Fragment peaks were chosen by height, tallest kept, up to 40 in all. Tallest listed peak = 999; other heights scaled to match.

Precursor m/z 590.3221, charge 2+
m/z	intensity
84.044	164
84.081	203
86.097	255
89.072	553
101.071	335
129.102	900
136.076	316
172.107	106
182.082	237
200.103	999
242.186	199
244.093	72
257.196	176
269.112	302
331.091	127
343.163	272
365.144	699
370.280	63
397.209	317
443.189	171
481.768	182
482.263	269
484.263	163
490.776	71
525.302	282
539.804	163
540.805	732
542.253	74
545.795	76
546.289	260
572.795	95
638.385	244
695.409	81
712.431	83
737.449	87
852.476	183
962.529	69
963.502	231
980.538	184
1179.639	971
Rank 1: AQQDVLKKSY (secure)
Formula: C52H86N14O17
Calculated mass: 1178.6295 Da
Precursor mass error: +0.1 ppm
Backbone bonds with an ion: 8 of 9
Source protein: 2',3'-cyclic-nucleotide 3'-phosphodiesterase (CNP, P09543)
Protein positions: 269-278
Residues whose order the peaks leave open: A1-Q2
Assignments:
182.082 → y1
269.112 → y2
397.209 → y3
525.302 → y4
638.385 → y5
737.449 → y6
852.476 → y7
980.538 → y8
490.776 → y8++
200.103 → b2
443.189 → b4
542.253 → b5
962.529 → y8-H2O
963.502 → y8-NH3
481.768 → y8-H2O++
482.263 → y8-NH3++
545.795 → y9-H2O++
546.289 → y9-NH3++
172.107 → a2
1179.639 → p
242.186 → int(LK)
244.093 → int(QD)
257.196 → int(KK)
343.163 → int(QDV)
370.280 → int(LKK)
84.044 → immonium Q-NH3
84.081 → immonium K-NH3
86.097 → immonium L/I
101.071 → immonium Q
136.076 → immonium Y

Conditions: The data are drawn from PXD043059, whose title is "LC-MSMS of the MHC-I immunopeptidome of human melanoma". Sample source (organism): Homo sapiens. Recorded for this sample: extract: MHC class I immunoprecipitated peptides. Digestion protocol: none (no protease). The instrument was orbitrap.